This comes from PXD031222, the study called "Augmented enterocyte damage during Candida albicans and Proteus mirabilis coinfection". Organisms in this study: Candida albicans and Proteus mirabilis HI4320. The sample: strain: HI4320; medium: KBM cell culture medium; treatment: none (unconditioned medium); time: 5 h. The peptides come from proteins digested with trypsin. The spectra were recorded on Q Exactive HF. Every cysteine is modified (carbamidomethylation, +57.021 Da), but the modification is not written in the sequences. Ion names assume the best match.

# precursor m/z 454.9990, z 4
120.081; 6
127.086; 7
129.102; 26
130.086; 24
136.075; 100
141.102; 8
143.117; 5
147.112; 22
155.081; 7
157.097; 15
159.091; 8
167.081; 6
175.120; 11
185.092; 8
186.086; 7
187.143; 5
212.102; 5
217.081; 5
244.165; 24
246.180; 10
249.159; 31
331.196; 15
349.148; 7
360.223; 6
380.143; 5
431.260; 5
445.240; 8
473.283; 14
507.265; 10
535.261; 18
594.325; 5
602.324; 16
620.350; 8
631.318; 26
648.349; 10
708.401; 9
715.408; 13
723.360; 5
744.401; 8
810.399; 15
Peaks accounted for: 147.112 y1; 246.180 y2; 445.240 b10 2+; 129.102 y1-H2O; 130.086 y1-NH3; 141.102 a2
Candidate peptides:
1) APGPNKPGGIEHMATLVK (60%)
2) another sequence or form (40%)
Precursor neutral mass: 1815.967 Da
Another precursor seems to contribute: RYNTLIEGQLR [z=3] - 175.120 y1; 473.283 y4; 535.261 b4; 602.324 y5; 648.349 b5; 715.408 y6